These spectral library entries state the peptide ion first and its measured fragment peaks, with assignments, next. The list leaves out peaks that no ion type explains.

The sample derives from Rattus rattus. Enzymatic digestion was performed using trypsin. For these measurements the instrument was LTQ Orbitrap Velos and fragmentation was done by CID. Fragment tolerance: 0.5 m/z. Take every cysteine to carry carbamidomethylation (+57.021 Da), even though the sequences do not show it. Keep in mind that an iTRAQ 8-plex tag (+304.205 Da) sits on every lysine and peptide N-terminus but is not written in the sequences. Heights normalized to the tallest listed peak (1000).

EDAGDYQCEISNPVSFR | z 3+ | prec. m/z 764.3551
275.3  54 [b2²⁺]
322.3  149 [y2]
409.3  374 [y3]
410.4  59 [y3 13C]
434.3  276 [b1]
490.3  64 [y4-H2O]
549.3  122 [b2]
550.3  50 [b2 13C]
587.4  47 [y5-H2O]
605.4  1000 [y5]
606.5  354 [y5 13C]
620.4  155 [b3]
687.1  49 [b9²⁺]
719.5  740 [y6]
720.5  407 [y6 13C]
734.5  129 [b10-H2O²⁺]
788.6  51 [y7-H2O]
792.5  433 [b5]
793.5  164 [b5 13C]
806.5  961 [y7]
807.6  406 [y7 13C]
919.6  206 [y8]
920.7  142 [y8 13C]
955.7  313 [b6]
956.6  63 [b6 13C]
1048.8  60 [y9]
1083.6  360 [b7]
1084.6  141 [b7 13C]
1208.8  46 [y10]
1372.8  68 [b9]
Probability correct: 0.99